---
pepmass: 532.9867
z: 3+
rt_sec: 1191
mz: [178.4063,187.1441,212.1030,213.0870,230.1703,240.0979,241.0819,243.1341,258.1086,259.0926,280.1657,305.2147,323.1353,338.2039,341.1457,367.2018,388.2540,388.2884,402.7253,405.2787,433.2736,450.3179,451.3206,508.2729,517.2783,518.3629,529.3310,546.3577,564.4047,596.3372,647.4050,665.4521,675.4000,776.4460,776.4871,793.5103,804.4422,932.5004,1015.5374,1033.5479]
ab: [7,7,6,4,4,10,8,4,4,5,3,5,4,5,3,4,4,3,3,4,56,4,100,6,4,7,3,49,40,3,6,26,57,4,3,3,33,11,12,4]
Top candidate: [TMTpro]-QIEEQTIK[TMTpro]
Confidence in the match: almost certain, 99%
Intensity explained: 87% | Cleavages seen: 7 of 7 | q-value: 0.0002 | Source protein: Radixin (RDX, P35241) | Protein positions: 353-360
Fragment annotation:
| m/z | ion |
|---|---|
| 451.3206 | y1 |
| 564.4047 | y2 |
| 665.4521 | y3 |
| 793.5103 | y4 |
| 433.2736 | b1 |
| 546.3577 | b2 |
| 675.4000 | b3 |
| 804.4422 | b4 |
| 932.5004 | b5 |
| 1033.5479 | b6 |
| 776.4871 | y4-NH3 |
| 388.2540 | y4-H2O++ |
| 529.3310 | b2-NH3 |
| 1015.5374 | b6-H2O |
| 405.2787 | a1 |
| 518.3629 | a2 |
| 647.4050 | a3 |
| 776.4460 | a4 |
| 240.0979 | internal EQ-H2O |
| 241.0819 | internal EE-H2O |
| 243.1341 | internal IE |
| 258.1086 | internal EQ |
| 259.0926 | internal EE |
| 305.2147 | cleaved tag |

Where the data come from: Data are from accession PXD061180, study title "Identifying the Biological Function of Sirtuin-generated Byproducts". Organism: Homo sapiens. Enzymatic digestion was performed using trypsin. Spectra were recorded on Orbitrap Fusion Lumos using HCD fragmentation.